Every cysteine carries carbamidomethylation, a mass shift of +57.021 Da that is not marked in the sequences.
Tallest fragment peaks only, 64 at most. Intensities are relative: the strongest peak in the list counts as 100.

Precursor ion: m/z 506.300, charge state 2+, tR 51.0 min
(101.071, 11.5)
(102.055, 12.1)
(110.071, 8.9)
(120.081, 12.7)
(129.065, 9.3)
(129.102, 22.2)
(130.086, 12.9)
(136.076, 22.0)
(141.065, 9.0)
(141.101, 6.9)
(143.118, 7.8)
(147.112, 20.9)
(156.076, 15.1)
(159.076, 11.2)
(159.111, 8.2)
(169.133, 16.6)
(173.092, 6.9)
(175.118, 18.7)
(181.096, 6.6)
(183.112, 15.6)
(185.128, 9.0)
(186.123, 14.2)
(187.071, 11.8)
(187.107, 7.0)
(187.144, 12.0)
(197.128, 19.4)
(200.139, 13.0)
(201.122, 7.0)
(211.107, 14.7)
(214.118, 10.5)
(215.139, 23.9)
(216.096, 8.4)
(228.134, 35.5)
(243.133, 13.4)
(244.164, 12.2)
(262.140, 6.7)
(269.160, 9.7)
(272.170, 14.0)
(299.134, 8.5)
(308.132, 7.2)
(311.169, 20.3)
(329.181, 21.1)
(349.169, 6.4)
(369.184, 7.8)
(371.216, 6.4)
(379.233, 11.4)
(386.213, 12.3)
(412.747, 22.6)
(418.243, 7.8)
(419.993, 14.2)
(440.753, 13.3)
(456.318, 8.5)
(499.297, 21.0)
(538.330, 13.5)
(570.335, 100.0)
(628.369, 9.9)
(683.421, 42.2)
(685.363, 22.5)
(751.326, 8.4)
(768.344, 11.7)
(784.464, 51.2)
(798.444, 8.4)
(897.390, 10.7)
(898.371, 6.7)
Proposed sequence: LNTIAINPR
Match probability: 99%
Lower-ranked matches: nothing close
Chemical formula: C44H78N14O13 | Monoisotopic mass: 1010.5873 Da | Explained intensity: 40% | Precursor neutral mass: 1010.585 Da | Order taken from the database: L1-N2
Fragment annotation: 175.118: y1, 272.170: y2, 386.213: y3, 499.297: y4, 570.335: y5, 683.421: y6, 784.464: y7, 228.134: b2, 329.181: b3, 369.184: y3-NH3, 440.753: y8-H2O^2, 211.107: b2-NH3, 311.169: b3-H2O, 200.139: a2

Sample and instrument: Sample: Marchantia polymorpha. Recorded for this sample: run type: fraction series; material: thallus with rhizoids; pooled conditions: Tak-1, Tak-2, Mpfer-1, Mpmri-1; extract: strong cation exchange fractionation; fraction: SCX fraction 6. Protein cleavage by trypsin. How were the spectra acquired? On Q Exactive Plus, using HCD.